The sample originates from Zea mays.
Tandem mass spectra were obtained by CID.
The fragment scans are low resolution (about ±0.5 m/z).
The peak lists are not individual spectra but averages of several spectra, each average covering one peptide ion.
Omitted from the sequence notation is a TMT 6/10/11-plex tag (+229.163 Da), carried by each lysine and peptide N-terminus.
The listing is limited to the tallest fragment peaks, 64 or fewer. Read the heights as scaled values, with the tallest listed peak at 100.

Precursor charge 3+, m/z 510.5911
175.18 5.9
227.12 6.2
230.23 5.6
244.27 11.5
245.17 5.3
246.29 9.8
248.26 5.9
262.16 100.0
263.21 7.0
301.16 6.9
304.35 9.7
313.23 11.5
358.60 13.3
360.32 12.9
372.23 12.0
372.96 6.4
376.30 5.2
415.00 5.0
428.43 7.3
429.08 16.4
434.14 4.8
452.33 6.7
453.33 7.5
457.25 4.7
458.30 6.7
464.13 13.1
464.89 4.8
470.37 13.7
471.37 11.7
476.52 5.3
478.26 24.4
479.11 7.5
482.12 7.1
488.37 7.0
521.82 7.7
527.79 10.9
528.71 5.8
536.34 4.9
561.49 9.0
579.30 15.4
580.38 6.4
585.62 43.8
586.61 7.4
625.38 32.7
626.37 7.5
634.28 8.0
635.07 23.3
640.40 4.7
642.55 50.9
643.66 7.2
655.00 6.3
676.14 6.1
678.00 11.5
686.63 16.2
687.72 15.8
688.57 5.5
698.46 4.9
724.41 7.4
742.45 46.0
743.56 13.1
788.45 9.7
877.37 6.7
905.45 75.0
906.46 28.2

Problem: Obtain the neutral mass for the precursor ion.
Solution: First m/z − 1.00728, then × 3: 1528.751 Da.

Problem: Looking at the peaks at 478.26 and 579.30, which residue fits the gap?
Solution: They sit 101.04 apart, and that matches threonine (T) (residue mass 101.05).

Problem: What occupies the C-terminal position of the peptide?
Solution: It is arginine (R).

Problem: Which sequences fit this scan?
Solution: TFTYYHPESR
Certainty: secure, 99%
Alternative assignments: none close

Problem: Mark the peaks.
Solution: {"175.18": "y1", "262.16": "y2", "304.35": "y5-H2O^2", "313.23": "y5^2", "453.33": "b5^2", "478.26": "b2", "479.11": "b2+i", "488.37": "y4", "521.82": "b6^2", "561.49": "b7-H2O^2", "579.30": "b3", "580.38": "b3+i", "625.38": "y5", "626.37": "y5+i", "635.07": "b8^2", "724.41": "b4-H2O", "742.45": "b4", "743.56": "b4+i", "788.45": "y6", "905.45": "b5", "906.46": "b5+i"}

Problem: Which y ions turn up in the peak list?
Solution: y1, y2, y4, y5 and y6.

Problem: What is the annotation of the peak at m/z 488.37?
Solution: Identity of m/z 488.37: y4 - the last 4 residues (PESR), charge 1+.

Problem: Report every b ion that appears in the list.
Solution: b2, b3, b4, b5, b6 and b8.